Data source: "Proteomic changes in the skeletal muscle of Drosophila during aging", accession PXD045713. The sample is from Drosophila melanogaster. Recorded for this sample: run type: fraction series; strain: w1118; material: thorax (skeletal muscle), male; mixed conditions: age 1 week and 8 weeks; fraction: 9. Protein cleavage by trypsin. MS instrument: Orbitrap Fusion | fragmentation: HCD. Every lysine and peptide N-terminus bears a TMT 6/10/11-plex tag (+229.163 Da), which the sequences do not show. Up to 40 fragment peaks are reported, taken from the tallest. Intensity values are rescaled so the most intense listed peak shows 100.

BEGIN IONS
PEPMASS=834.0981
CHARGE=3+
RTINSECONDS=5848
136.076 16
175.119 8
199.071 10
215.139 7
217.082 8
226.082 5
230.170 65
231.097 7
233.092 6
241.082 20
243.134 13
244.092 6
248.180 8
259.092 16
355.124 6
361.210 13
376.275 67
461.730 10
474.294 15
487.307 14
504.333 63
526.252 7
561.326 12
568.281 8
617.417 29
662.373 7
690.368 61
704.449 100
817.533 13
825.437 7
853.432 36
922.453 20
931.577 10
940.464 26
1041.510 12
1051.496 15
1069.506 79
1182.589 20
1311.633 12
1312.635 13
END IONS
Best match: MLSEYSELEEENISLQK
Posterior probability: 99%
Calculated mass: 2499.2820 Da | Mass error: -3.8 ppm | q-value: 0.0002 | Protein match: Protein bicaudal D (BicD, P16568) | Protein positions: 173-189 | Stretches of unproven order: none
Annotated peaks: y4+ = 704.449; b7+ = 1069.506; y1+ = 376.275; intact tag = 230.170; y2+ = 504.333; b4+ = 690.368; b5+ = 853.432; y3+ = 617.417; b6+ = 940.464; int(EE-H2O) = 241.082; b6-H2O+ = 922.453; b8+ = 1182.589; int(EE) = 259.092; imm. Y = 136.076; b2+ = 474.294; b7-H2O+ = 1051.496; y2-NH3+ = 487.307; b1+ = 361.210; int(EL) = 243.134; y5+ = 817.533; b9+ M+1 = 1312.635; b3+ = 561.326; a7+ = 1041.510; b9+ = 1311.633; y6+ = 931.577; int(SE-H2O) = 199.071; int(SE) = 217.082; int(EL-CO) = 215.139; int(EE-CO) = 231.097; a5+ = 825.437; a4+ = 662.373; int(EN) = 244.092; int(EN-H2O) = 226.082